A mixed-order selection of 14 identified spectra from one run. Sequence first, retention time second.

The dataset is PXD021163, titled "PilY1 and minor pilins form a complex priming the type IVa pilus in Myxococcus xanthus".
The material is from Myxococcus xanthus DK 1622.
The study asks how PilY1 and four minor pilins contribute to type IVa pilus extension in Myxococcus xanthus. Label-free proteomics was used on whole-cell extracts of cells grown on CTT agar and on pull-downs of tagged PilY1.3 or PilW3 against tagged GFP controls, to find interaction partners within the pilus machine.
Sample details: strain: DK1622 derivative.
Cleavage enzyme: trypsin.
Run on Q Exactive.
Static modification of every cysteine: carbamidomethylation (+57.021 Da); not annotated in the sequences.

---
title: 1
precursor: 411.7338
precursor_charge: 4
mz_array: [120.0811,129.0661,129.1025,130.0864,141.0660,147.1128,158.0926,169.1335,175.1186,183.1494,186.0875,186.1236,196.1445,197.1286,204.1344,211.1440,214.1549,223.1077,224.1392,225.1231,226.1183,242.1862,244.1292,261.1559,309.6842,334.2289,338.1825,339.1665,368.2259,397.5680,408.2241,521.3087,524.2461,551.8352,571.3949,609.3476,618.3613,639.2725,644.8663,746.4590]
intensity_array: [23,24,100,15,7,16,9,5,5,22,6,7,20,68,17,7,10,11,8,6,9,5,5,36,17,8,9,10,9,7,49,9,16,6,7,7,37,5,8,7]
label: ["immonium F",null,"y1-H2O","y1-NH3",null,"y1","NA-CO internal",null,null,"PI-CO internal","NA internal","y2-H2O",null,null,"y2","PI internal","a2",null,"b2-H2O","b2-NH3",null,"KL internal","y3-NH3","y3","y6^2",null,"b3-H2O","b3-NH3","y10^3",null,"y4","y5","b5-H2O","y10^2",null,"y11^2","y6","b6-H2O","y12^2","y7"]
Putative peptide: QINADDKLKPIFGGK (confident, 99%)
tR = 43.7 min

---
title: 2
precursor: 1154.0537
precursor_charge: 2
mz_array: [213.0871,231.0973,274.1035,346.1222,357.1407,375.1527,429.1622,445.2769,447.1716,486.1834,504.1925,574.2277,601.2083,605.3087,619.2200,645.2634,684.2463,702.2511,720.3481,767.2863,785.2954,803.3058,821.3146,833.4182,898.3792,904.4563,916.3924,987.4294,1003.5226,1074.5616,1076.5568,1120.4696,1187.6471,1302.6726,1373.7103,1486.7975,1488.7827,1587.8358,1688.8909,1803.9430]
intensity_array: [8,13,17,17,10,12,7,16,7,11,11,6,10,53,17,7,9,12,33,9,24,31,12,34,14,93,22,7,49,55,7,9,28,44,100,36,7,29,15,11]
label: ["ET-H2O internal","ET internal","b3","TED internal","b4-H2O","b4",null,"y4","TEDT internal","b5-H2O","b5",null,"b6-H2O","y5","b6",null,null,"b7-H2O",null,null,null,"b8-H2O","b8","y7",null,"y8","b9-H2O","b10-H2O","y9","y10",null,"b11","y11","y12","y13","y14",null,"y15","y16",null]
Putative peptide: SGETEDTTIADLAVALDCGQIK (confident, 99%)
tR = 94.8 min

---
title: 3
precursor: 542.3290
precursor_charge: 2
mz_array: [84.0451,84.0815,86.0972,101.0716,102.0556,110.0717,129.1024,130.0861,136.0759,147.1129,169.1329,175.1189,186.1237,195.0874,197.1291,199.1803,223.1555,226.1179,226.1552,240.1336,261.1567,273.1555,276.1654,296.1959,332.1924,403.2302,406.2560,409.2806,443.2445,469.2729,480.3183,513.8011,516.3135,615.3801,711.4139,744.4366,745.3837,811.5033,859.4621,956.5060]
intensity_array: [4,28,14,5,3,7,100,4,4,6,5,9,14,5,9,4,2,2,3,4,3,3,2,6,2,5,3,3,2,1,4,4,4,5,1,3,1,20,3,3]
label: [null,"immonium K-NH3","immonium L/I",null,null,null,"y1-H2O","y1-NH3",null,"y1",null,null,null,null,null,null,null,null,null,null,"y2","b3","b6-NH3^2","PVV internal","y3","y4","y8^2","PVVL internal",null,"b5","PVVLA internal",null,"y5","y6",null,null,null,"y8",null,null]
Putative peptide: SGKPVVLAANK (confident, 99%)
tR = 14.6 min

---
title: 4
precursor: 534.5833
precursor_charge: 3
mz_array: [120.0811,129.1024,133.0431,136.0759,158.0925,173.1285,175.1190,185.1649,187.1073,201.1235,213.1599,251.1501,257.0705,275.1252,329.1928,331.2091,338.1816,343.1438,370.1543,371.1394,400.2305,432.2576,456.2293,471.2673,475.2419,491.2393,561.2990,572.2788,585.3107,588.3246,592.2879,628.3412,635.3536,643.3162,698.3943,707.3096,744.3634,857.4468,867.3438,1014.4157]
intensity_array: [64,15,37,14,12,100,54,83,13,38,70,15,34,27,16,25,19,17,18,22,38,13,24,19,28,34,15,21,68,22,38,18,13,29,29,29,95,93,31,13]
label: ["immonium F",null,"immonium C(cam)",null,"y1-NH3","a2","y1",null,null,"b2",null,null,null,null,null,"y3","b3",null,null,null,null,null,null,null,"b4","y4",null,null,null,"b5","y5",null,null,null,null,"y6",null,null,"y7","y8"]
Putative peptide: SIHHLFCDTCGVR (confident, 99%)
Likely interfering peptide: VLITANEGPR [z=2] - b2 213.1599, y3 329.1928, y5 572.2788, y6 643.3162, y7 744.3634, y8 857.4468
tR = 29.2 min

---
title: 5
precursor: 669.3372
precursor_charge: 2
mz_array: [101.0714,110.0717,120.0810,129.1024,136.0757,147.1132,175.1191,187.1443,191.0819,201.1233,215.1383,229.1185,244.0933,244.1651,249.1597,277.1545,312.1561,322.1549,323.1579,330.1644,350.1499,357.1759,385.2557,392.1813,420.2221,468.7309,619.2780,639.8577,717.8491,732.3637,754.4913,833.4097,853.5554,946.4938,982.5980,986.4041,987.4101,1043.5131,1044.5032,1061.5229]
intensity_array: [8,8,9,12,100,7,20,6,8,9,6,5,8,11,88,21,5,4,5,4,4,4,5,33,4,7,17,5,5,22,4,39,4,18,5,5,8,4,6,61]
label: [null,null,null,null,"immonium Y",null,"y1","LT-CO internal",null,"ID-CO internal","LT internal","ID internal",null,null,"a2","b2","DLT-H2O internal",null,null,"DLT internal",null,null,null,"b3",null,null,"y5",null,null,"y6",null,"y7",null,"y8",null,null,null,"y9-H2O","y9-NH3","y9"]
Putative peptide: YIDLTINNSER (confident, 99%)
Likely interfering peptide: NEIEVQLKPLR [z=2] - b2 244.0933, b3 357.1759, y3 385.2557, y6 754.4913, y7 853.5554, y8 982.5980
tR = 47.4 min

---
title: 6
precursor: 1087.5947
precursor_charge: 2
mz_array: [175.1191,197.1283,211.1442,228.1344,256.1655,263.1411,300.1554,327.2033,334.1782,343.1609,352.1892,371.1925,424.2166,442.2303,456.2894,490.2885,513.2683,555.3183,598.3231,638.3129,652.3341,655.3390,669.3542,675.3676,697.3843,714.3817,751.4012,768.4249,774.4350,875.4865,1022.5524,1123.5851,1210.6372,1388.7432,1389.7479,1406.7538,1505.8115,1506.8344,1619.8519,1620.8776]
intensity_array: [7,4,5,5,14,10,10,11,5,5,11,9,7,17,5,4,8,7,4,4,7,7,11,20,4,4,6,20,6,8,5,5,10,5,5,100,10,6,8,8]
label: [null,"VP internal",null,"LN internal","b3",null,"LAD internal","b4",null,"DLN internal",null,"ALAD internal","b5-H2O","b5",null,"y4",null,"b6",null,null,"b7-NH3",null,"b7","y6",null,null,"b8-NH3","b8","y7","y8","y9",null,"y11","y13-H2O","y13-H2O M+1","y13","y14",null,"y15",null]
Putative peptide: AALADLNVPVSTFTVGQETLK (confident, 99%)
tR = 89.9 min

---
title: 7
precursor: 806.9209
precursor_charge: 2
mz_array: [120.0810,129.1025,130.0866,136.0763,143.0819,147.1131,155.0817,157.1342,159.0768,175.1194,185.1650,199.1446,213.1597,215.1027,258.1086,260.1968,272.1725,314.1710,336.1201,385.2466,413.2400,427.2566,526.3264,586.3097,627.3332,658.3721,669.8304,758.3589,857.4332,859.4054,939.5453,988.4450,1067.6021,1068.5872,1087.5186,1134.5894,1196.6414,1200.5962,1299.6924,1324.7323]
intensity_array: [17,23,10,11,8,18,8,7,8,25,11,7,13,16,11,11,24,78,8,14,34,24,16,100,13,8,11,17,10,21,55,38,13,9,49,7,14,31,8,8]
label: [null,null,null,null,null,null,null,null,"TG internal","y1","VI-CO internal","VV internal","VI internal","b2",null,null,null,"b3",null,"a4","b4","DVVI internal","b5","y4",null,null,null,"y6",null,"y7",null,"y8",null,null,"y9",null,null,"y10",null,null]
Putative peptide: VDVVIVETGDPQWR (confident, 99%)
tR = 66.4 min

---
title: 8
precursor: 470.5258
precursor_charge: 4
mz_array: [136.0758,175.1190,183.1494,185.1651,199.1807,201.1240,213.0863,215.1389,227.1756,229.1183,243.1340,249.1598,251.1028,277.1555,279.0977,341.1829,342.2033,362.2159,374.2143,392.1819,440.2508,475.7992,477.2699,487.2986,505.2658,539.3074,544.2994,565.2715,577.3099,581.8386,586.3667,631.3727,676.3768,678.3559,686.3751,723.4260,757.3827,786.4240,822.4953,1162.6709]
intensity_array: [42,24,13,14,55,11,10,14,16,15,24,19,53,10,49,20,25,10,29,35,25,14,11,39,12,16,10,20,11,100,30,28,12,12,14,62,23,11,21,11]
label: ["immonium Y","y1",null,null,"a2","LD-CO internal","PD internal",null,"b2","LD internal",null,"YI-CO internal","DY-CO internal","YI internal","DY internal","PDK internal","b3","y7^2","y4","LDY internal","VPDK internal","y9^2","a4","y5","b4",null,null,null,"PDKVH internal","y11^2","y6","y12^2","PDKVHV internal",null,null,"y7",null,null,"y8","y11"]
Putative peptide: LLDYIVPDKVHVIAAGR (confident, 99%)
Likely interfering peptide: IHEGGALLSAQLFHGGLR [z=4] - y5 539.3074, b6 565.2715, b7 678.3559, y6 686.3751
tR = 64.7 min

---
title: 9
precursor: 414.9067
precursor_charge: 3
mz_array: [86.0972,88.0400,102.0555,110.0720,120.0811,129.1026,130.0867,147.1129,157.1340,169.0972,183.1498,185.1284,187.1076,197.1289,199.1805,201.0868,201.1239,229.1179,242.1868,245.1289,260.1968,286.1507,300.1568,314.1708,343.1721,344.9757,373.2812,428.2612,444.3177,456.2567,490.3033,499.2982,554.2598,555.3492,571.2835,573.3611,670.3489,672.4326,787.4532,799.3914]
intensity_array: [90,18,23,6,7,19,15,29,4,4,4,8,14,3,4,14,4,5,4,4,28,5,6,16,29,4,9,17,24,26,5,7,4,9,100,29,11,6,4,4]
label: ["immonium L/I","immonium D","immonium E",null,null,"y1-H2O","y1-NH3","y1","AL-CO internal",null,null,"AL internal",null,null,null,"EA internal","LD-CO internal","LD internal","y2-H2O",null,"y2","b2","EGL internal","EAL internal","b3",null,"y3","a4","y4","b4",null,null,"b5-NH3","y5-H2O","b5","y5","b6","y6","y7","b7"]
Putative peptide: REGLDVEALLK (confident, 99%)
tR = 64.4 min

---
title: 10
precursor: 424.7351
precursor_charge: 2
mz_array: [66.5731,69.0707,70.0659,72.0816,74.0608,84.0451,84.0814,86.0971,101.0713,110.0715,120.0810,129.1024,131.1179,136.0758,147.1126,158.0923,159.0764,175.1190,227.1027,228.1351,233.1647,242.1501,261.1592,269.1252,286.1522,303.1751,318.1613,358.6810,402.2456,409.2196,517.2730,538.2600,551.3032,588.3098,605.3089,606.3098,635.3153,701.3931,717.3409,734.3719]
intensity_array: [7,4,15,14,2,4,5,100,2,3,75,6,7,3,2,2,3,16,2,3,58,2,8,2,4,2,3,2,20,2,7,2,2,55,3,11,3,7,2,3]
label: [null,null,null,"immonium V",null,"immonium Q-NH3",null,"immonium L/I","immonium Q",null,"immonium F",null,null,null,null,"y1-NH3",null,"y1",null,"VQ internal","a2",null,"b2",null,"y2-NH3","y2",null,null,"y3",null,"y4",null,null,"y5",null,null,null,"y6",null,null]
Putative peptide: FIADVQR (confident, 99%)
tR = 26.5 min

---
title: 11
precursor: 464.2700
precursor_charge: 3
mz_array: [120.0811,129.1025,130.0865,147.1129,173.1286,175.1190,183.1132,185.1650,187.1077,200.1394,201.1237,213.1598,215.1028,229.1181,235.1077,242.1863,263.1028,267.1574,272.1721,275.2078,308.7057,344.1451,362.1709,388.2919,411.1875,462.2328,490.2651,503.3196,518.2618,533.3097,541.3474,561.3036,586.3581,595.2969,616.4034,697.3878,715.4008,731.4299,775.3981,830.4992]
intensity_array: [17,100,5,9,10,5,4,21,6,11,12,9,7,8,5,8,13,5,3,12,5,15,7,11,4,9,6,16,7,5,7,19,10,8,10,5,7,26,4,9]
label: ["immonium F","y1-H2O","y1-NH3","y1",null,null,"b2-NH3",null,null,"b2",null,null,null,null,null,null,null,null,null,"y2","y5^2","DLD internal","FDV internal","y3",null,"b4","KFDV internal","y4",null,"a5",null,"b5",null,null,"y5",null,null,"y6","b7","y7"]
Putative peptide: AKFDVVDLDLKK (confident, 99%)
tR = 50.2 min

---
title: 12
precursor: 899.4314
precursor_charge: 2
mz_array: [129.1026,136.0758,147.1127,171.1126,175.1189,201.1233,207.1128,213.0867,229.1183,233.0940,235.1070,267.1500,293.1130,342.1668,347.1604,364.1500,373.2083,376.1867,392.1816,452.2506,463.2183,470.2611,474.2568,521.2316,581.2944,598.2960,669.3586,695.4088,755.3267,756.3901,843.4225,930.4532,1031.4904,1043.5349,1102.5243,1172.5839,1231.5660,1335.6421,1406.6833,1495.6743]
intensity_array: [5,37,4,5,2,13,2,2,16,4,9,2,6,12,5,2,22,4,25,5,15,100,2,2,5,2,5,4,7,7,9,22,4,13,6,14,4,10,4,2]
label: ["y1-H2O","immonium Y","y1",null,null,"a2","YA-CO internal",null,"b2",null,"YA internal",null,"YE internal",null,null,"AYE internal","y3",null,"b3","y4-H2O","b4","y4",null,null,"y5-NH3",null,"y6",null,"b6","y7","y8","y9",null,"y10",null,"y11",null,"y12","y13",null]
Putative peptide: DLYAYELSSSAQPPEK (confident, 99%)
tR = 54.3 min

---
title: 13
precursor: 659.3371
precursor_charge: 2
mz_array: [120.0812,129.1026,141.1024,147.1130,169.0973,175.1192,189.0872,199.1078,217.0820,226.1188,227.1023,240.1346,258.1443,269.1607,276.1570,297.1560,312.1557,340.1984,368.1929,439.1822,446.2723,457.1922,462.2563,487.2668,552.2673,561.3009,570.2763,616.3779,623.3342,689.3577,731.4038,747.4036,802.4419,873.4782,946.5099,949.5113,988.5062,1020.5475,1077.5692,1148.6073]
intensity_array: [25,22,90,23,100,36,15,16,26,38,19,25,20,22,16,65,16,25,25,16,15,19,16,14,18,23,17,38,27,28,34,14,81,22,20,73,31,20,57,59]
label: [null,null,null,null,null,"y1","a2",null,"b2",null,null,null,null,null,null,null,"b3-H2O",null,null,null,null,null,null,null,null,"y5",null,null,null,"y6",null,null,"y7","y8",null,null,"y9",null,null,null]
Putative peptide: DTLDALQSELGR (confident, 99%)
tR = 64.6 min

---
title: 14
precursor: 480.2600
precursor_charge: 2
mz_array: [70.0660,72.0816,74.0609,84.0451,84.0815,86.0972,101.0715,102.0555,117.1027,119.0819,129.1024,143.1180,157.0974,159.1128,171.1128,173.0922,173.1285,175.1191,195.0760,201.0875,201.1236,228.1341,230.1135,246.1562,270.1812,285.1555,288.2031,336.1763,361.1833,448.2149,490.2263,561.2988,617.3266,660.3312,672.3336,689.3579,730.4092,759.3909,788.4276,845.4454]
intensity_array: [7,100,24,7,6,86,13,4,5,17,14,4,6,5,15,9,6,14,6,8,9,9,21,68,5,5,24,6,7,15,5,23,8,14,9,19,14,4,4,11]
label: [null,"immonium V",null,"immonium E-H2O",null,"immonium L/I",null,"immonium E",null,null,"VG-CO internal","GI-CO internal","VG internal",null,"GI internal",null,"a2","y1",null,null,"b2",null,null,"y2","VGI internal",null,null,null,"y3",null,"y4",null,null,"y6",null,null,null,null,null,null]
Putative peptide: LSVGIEDAR (fairly confident, 85%); TQLVDDIR (doubtful, 10%)
The evidence is split between these peptides.
tR = 34.1 min